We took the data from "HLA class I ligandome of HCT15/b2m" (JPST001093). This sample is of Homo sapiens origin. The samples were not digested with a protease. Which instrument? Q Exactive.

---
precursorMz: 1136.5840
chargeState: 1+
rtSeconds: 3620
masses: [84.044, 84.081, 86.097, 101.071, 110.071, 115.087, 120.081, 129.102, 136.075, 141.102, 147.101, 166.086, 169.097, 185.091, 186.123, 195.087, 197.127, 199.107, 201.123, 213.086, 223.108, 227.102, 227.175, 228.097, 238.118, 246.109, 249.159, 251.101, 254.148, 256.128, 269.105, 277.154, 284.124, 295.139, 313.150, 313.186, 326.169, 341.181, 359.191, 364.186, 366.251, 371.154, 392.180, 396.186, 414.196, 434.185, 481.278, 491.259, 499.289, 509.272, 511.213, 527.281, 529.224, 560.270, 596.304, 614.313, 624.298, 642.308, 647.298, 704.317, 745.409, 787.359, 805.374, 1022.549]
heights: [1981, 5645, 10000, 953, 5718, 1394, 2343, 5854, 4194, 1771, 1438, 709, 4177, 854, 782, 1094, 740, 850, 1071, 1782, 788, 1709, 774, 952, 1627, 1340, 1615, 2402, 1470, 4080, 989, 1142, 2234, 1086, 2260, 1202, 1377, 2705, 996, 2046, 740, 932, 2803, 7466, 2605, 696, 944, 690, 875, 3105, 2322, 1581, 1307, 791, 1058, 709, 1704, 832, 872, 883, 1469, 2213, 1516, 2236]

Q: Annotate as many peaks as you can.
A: 86.097 imm. L/I | 136.075 imm. Y | 201.123 y2-H2O | 228.097 internal-SGT-H2O | 238.118 internal-PAS-H2O | 246.109 internal-SGT | 249.159 a2 | 256.128 internal-PAS | 277.154 b2 | 284.124 internal-DPA | 313.150 internal-PASG | 359.191 internal-SGTI | 364.186 a3 | 371.154 internal-DPAS | 392.180 b3 | 414.196 internal-PASGT | 527.281 internal-PASGTI | 560.270 b5 | 647.298 b6 | 704.317 b7 | 745.409 y8 | 787.359 b8-H2O | 805.374 b8

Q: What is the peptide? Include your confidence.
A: LYDPASGTISL (confidence 0.99)